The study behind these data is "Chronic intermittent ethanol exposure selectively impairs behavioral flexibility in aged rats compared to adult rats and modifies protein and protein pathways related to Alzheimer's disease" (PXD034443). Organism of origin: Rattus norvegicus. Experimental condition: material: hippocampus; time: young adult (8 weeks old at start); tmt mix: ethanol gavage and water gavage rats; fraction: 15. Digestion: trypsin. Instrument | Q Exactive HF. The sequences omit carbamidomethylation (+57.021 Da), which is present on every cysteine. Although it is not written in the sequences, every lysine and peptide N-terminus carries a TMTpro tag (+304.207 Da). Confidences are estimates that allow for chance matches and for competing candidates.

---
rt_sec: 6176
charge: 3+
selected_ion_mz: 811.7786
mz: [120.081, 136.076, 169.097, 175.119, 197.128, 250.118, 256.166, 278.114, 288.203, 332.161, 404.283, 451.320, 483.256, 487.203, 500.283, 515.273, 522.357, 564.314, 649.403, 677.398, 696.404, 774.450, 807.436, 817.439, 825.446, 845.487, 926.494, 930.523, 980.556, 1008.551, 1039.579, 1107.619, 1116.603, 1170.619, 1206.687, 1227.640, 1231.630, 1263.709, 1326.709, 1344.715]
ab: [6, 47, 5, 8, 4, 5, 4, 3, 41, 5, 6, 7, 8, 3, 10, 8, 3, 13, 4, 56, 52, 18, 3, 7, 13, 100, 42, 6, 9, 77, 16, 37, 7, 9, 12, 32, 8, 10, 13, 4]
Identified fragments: 845.487 is b5, 1008.551 is b6, 677.398 is b3, 696.404 is y6, 136.076 is Y immonium, 926.494 is y8, 288.203 is y2, 1107.619 is b7, 1227.640 is y11, 774.450 is b4, 1039.579 is y9, 1326.709 is y12, 825.446 is y7, 564.314 is b2, 1206.687 is b8, 500.283 is y4, 1263.709 is b9, 980.556 is a6, 1170.619 is y10, 175.119 is y1, 483.256 is y4-NH3, 404.283 is b1, 169.097 is int(PA), 332.161 is int(PAY), 649.403 is a3, 197.128 is int(PV), 256.166 is int(VVG), 807.436 is y7-H2O
Candidates, best first:
#1 VCLPAYVVGMITEPVPDIR (prob. 0.99)
Chemical formula: C104[13C]7H182N24[15N]2O30S2
Monoisotopic mass: 2432.3132 Da
Matched intensity: 91%
Bonds covered: 16 of 18
Observed mass: 2432.314 Da
Order not shown by the fragments: P14-V15, P16-D17